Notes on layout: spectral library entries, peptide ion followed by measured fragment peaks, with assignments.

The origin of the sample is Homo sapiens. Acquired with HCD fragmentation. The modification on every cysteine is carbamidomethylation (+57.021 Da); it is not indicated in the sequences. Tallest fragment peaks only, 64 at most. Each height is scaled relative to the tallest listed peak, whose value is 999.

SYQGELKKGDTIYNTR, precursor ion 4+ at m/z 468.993
101.071 <124> imm. Q
102.055 <58> imm. E
119.050 <38>
120.081 <42>
129.102 <222>
134.993 <89>
136.076 <641> imm. Y
147.113 <36>
166.965 <39>
173.128 <190>
175.119 <163> y1+
178.086 <81>
181.096 <40>
187.144 <48>
201.123 <80>
210.008 <79>
221.642 <106>
223.107 <999> a2+
231.096 <42>
241.081 <64>
251.102 <122> b2+
272.139 <43>
276.167 <97> y2+
277.140 <56> y4++
292.129 <39> int(YQ)
329.193 <57>
345.226 <47>
360.635 <38>
373.183 <64> y3-NH3+
379.163 <37> b3+
390.210 <437> y3+
420.218 <35>
442.277 <270>
457.767 <79>
461.735 <41>
470.745 <45>
504.281 <68>
512.794 <103>
513.288 <223>
517.776 <46>
521.800 <117>
530.284 <90>
535.618 <174>
535.949 <235>
553.273 <971> y4+
566.186 <70>
603.330 <52>
604.804 <110>
637.227 <64>
643.379 <44>
646.841 <37>
666.356 <73> y5+
679.272 <135>
719.390 <43> y12++
738.272 <142>
747.897 <63> y13++
748.399 <68> y13++ 13C
767.412 <54> y6+
785.357 <70>
825.306 <106>
829.446 <66>
834.421 <56>
939.458 <80> y8+
942.523 <45>
Confidence: very strong, 99%

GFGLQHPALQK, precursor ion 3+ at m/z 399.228
110.073 <180> imm. H
120.082 <999> imm. F
129.104 <135> y1-H2O+
130.088 <67> y1-NH3+
143.119 <161> int(GL-CO)
147.114 <105> y1+
169.099 <25> int(PA)
171.114 <64> int(GL)
175.121 <30>
177.104 <887> a2+
205.099 <123> b2+
209.105 <47>
220.122 <26>
221.105 <45>
235.122 <23> int(HP)
240.136 <54>
242.152 <37> int(LQ)
248.118 <32>
249.101 <60>
253.096 <54>
257.163 <42> y2-H2O+
258.147 <66> y2-NH3+
262.122 <33> b3+
275.174 <48> y2+
278.678 <47> y5++
281.983 <25>
282.183 <40> int(PAL)
288.149 <26>
295.016 <30>
299.175 <35> int(GLQ)
305.994 <101>
312.183 <31>
347.210 <36> y6++
352.165 <21>
388.258 <53> y3+
391.215 <31>
402.232 <58>
402.727 <107> y7-NH3++
403.223 <38>
408.238 <100>
410.244 <56> int(PALQ)
411.242 <28> y7++
436.234 <107> int(GLQH)
459.298 <61> y4+
467.194 <52>
476.539 <21>
487.784 <27> y9-NH3++
488.283 <30> y9-NH3++ 13C
496.292 <296> y9++
532.226 <22>
539.330 <29> y5-NH3+
547.307 <27>
556.350 <431> y5+
580.281 <25>
604.326 <54>
617.318 <23>
675.398 <85>
689.424 <27>
693.412 <136> y6+
717.410 <111>
773.325 <26>
804.440 <55> y7-NH3+
821.478 <32> y7+
845.466 <57>
Confidence: very strong, 99%

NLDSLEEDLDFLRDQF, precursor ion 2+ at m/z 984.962
136.076 <445>
147.113 <183>
155.081 <93>
159.079 <81>
159.091 <651>
169.134 <81>
173.129 <98>
175.119 <258>
183.112 <91>
183.149 <76>
185.165 <182>
187.108 <82>
197.128 <80>
200.139 <731> a2+
201.124 <212>
211.107 <176> b2-NH3+
211.144 <86>
215.139 <188>
226.119 <93>
228.134 <525> b2+
243.133 <89>
343.162 <171> b3+
357.176 <94>
412.192 <303>
430.203 <102>
565.274 <241> y4+
678.354 <186> y5+
686.386 <476>
734.913 <598>
825.424 <371> y6+
863.461 <77>
876.440 <99>
940.451 <327> y7+
966.538 <190>
967.523 <94>
976.512 <105>
1006.215 <185>
1053.536 <447> y8+
1137.568 <99>
1141.599 <77>
1151.597 <212>
1168.557 <370> y9+
1169.576 <182>
1186.072 <78>
1186.582 <225>
1187.619 <76>
1188.618 <82>
1214.602 <78>
1215.089 <191>
1215.632 <100>
1257.639 <82>
1274.703 <236>
1280.625 <83>
1297.597 <428> y10+
1298.618 <183>
1371.779 <102>
1408.660 <79> y11-H2O+
1426.644 <601> y11+
1452.759 <77>
1468.818 <999>
1539.733 <193> y12+
1626.771 <218> y13+
1741.776 <330> y14+
1742.808 <180>
Confidence: very strong, 99%

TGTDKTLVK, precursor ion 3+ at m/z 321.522
104.054 <36>
110.072 <37>
113.072 <186>
120.081 <64>
127.087 <98>
129.102 <999> y1-H2O+
130.086 <665> y1-NH3+
131.082 <340> a2+
136.076 <55>
141.066 <123> b2-H2O+
147.113 <855> y1+
158.093 <40>
159.076 <245> b2+
173.128 <85>
175.091 <40>
175.119 <77>
185.165 <58>
187.144 <122> int(TL-CO)
189.088 <42> int(TD-CO)
215.139 <164> int(TL)
217.082 <39> int(TD)
217.138 <39>
226.118 <107>
240.135 <50>
244.129 <129> int(DK)
246.181 <263> y2+
249.098 <55>
256.093 <56>
275.208 <38>
276.167 <207>
286.195 <39> y5-NH3++
294.709 <47> y5++
311.691 <80>
327.167 <39> int(TDK-H2O)
335.202 <39>
345.178 <36> int(TDK)
352.222 <91> y6++
359.266 <119> y3+
384.187 <53>
393.739 <64> y7-H2O++
402.201 <44> int(GTDK)
402.746 <167> y7++
413.245 <52>
422.250 <318> y8-H2O++
431.256 <375> y8++
441.210 <44>
442.303 <58> y4-H2O+
458.263 <49> int(DKTL)
460.313 <253> y4+
467.226 <50>
485.234 <83> b5-H2O+
503.244 <67> b5+
519.279 <65>
557.329 <45>
588.410 <117> y5+
590.266 <61>
598.319 <112>
602.319 <48>
616.332 <129>
648.322 <51>
662.335 <47>
697.385 <68>
703.434 <236> y6+
715.403 <77>
Confidence: very strong, 99%

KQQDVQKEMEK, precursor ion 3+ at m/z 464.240
101.071 <169> imm. Q
102.055 <114> imm. E
110.073 <69>
129.066 <72>
129.102 <999> y1-H2O+
130.086 <270> y1-NH3+
131.118 <161>
147.113 <391> y1+
165.016 <66>
175.119 <211>
225.123 <99>
239.152 <81> b2-H2O+
240.133 <221> b2-NH3+
242.149 <185>
258.144 <110> y2-H2O+
273.941 <114>
276.156 <85> y2+
349.219 <77>
356.898 <155>
357.892 <140>
359.031 <83>
360.029 <176>
361.026 <222>
388.191 <65> y6-NH3++
389.905 <61>
397.654 <101>
407.202 <98> y3+
412.847 <67>
420.690 <79>
430.089 <132>
431.086 <167>
432.193 <98>
432.534 <73>
436.225 <76>
446.240 <120> y7++
452.889 <139>
455.252 <82>
458.564 <369> precursor-NH3+++
483.171 <65>
483.229 <123>
485.172 <64>
500.248 <288> b4+
518.226 <119> y4-H2O+
536.238 <177> y4+
541.771 <79>
555.739 <61>
559.266 <84> y9-NH3++
582.286 <117> b5-NH3+
594.252 <76>
599.314 <157> b5+
614.299 <73>
622.801 <173> b10++
623.296 <327> y10-NH3++
631.813 <78> y10++
664.334 <329> y5+
665.301 <122>
683.247 <227>
684.252 <525>
727.380 <69> b6+
775.372 <100> y6-NH3+
792.394 <124> y6+
795.285 <202>
796.278 <147>
812.310 <125>
Confidence: very strong, 99%